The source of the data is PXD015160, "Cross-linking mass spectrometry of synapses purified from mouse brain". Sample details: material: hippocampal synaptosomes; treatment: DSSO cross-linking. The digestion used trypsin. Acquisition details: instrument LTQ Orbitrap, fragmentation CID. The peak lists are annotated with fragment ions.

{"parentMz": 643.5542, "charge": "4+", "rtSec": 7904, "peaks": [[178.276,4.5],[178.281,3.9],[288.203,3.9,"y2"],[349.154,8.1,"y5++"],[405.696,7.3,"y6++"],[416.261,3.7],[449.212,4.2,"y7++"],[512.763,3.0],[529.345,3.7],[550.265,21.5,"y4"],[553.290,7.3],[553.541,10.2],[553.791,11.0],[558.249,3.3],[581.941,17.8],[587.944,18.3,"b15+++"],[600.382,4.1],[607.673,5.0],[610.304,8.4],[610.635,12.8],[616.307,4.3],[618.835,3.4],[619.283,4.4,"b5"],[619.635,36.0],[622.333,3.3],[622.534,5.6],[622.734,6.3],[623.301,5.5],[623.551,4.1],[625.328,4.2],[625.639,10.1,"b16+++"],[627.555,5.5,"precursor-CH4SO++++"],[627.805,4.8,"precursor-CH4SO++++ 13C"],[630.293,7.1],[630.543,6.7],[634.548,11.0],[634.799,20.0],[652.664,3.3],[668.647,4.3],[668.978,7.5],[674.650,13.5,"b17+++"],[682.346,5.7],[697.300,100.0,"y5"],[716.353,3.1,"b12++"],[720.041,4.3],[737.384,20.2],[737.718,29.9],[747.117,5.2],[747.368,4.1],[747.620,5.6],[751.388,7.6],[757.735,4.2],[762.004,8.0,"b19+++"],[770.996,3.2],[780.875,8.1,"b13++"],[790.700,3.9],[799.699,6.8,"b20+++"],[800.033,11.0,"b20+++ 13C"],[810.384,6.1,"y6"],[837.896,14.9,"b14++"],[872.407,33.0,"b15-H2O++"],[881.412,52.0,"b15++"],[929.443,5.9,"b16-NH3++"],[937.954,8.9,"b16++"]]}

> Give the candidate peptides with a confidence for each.
SRPYDTFNLHSLENSLM[Oxidation]DM[Oxidation]IR, 99%

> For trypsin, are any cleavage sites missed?
No.

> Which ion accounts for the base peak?
At m/z 697.300: y5, corresponding to the last 5 residues (MDMIR), charge 1+.